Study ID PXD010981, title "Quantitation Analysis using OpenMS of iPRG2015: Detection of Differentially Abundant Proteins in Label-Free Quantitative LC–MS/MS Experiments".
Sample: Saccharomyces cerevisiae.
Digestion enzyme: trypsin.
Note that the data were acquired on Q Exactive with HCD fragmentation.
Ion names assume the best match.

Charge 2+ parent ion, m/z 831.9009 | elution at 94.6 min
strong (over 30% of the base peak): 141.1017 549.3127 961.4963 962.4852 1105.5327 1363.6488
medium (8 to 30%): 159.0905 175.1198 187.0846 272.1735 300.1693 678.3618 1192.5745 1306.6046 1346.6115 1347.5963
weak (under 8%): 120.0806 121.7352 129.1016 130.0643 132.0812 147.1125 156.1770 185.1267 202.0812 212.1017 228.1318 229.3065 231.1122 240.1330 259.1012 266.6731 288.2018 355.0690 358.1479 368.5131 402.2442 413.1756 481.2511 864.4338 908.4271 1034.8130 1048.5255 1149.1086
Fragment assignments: y1+ at 175.12, y2+ at 288.20, y3+ at 402.24, y4+ at 549.31, y5+ at 678.36, y6+ at 864.43, y7+ at 961.50, y7++ at 481.25, y8+ at 1048.53, y9+ at 1105.53, y10+ at 1192.57, y11+ at 1306.60, y12+ at 1363.65, b2+ at 300.17, y12-NH3+ at 1346.61, a2+ at 272.17, internal NS at 202.08, internal NL at 228.13, internal GNS at 259.10, internal WGN at 358.15, Imm-F at 120.08, Imm-W at 159.09
Call: LWGNSGSPWEFNLR [99%]
Chemical formula: C77H107N21O21; Calculated monoisotopic mass: 1661.7950 Da; Intensity explained: 68%; Bond coverage: 12 of 13; Source protein: Midasin (MDN1, Q12019); Order not fixed by the main ion series: L1-W2